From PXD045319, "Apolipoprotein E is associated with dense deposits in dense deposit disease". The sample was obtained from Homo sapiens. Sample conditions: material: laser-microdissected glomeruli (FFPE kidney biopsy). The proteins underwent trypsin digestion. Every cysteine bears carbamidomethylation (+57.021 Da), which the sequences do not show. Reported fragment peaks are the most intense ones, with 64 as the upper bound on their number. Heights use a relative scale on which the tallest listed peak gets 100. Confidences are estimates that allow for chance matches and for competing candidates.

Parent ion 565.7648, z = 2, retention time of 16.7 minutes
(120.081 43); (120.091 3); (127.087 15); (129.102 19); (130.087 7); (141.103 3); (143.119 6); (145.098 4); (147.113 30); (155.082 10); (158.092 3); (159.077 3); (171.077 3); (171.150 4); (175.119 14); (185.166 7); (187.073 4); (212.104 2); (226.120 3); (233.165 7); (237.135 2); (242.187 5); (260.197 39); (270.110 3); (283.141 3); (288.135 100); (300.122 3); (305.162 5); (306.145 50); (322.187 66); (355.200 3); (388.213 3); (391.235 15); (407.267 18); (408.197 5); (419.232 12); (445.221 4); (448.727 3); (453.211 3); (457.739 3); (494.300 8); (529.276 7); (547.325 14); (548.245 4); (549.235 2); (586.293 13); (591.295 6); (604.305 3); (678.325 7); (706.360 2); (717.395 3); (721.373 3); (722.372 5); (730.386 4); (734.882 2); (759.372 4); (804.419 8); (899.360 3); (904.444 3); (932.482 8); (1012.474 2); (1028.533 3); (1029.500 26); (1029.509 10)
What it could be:
- TDVHSPGN[Deamidated]FR [0.99]
Formula: C48H71N15O17 | Error: -0.2 ppm | Explained intensity: 27% | Bonds covered: 7 of 9 | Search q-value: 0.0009 | Observed mass: 1129.515 Da | Order not shown by the fragments: P6-N8
Fragment matches: {"322.187": "y2", "120.081": "Imm-F", "1029.500": "y9", "175.119": "y1", "678.325": "y6", "591.295": "y5", "305.162": "y2-17", "408.197": "y7(2+)", "270.110": "internal PGN[Deamidated]", "457.739": "y8(2+)", "158.092": "y1-17", "448.727": "y8-18(2+)", "453.211": "b4"}